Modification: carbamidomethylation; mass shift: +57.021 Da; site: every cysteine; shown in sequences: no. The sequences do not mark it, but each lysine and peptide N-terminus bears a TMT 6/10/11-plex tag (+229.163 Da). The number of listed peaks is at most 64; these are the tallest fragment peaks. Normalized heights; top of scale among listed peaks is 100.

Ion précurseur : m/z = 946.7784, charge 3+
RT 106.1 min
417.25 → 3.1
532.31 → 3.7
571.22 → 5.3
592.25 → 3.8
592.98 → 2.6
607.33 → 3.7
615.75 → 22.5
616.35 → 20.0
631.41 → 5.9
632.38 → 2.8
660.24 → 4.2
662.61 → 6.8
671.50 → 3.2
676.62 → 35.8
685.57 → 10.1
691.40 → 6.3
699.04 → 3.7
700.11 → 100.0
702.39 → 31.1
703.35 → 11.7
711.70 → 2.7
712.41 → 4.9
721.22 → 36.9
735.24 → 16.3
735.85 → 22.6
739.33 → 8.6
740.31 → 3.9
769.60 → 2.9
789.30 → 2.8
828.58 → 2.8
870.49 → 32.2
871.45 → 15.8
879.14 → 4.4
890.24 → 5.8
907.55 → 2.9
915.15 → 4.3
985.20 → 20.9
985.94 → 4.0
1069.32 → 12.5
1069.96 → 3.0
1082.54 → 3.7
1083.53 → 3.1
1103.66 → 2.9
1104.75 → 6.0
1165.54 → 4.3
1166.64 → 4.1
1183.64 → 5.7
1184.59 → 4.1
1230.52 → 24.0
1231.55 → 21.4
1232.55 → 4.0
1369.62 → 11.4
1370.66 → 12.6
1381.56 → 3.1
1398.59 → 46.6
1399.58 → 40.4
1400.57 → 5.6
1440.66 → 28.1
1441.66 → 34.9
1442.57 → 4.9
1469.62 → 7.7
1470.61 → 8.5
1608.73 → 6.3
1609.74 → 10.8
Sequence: NTWAPAPDTWAPAPDQTEQDQNR [near certain]
Modifications: only the fixed ones
Molecular formula: C120[13C]4H181N34[15N]O42
Precursor error: -2.6 ppm
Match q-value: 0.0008
Observed mass: 2837.313 Da
Order not fixed by the main ion series: N1-W3, P5-A6, P7-D8, P14-Q16, D20-R23
Peaks accounted for: 532.31 y4 | 615.75 y10(2+) | 631.41 b3 | 632.38 b3 13C | 660.24 y5 | 685.57 b10(2+) | 700.11 y12(2+) | 702.39 b4 | 703.35 b4 13C | 721.22 b11(2+) | 735.24 y13(2+) | 769.60 b12(2+) | 789.30 y6 | 828.58 y14(2+) | 870.49 b6 | 871.45 b6 13C | 879.14 y15(2+) | 890.24 y7 | 985.20 y17(2+) | 1069.32 y19(2+) | 1082.54 b8 | 1083.53 b8 13C | 1104.75 y20(2+) | 1165.54 b9-18 | 1183.64 b9 | 1184.59 b9 13C | 1230.52 y10 | 1231.55 y10 13C | 1369.62 b10 | 1381.56 y12-17 | 1398.59 y12 | 1399.58 y12 13C | 1440.66 b11 | 1469.62 y13 | 1470.61 y13 13C | 1608.73 b13

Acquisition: Sampled organism(s): Homo sapiens. Conditions of this sample: run type: fraction series; strain: Jurkat; material: cells; health: T-cell acute lymphoblastic leukemia cell line; time: 4 hours; tmt channels: vehicle (DMSO) x3, ALV1 1 µM, ALV2 1 µM; fraction: 5. The digesting enzyme was trypsin. Recorded with CID fragmentation (instrument: Orbitrap Fusion Lumos). Fragment masses are of low resolution, good to about 0.5 m/z.